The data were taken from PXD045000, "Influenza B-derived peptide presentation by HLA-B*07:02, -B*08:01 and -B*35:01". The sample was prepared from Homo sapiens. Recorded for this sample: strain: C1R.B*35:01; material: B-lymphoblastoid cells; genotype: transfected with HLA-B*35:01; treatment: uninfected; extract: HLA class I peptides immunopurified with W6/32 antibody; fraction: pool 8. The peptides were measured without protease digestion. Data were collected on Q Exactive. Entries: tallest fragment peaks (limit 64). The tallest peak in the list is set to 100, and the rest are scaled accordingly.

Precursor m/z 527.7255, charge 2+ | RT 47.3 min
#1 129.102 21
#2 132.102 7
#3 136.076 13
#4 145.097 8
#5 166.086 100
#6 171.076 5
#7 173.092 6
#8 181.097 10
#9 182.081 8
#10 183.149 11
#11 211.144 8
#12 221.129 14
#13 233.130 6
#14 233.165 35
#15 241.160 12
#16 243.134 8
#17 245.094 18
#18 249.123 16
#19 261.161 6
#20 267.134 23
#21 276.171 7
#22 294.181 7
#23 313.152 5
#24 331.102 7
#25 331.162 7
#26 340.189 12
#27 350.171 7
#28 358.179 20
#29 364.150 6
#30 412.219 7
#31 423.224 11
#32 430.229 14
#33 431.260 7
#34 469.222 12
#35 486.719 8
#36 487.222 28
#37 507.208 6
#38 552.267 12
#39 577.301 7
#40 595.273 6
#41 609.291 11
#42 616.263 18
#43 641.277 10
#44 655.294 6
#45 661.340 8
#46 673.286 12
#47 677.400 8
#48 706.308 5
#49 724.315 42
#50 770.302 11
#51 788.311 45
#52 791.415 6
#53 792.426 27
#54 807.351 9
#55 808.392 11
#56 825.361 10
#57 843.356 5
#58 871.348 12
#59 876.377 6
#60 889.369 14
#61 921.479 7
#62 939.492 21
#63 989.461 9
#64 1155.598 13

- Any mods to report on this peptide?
  Yes, it bears oxidation on M1.

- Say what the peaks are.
  166.086 (y1); 181.097 (b2-CH4SO); 245.094 (b2); 249.123 (y2-H2O); 267.134 (y2); 294.181 (b3-CH4SO); 340.189 (internal PLE); 358.179 (b3); 364.150 (y3-H2O); 423.224 (b4-CH4SO); 487.222 (b4); 552.267 (b5-CH4SO); 609.291 (b6-CH4SO); 616.263 (b5); 641.277 (internal PLEEGD); 673.286 (b6); 724.315 (b7-CH4SO); 770.302 (b7-H2O); 788.311 (b7); 825.361 (b8-CH4SO); 871.348 (b8-H2O)

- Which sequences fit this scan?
  M(ox)PLEEGDTF [high]

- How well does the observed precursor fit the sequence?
  +3.8 ppm, based on a calculated m/z of 527.7235.

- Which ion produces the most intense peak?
  You are looking at y1 at m/z 166.086, which corresponds to the last residue (F), charge 1+.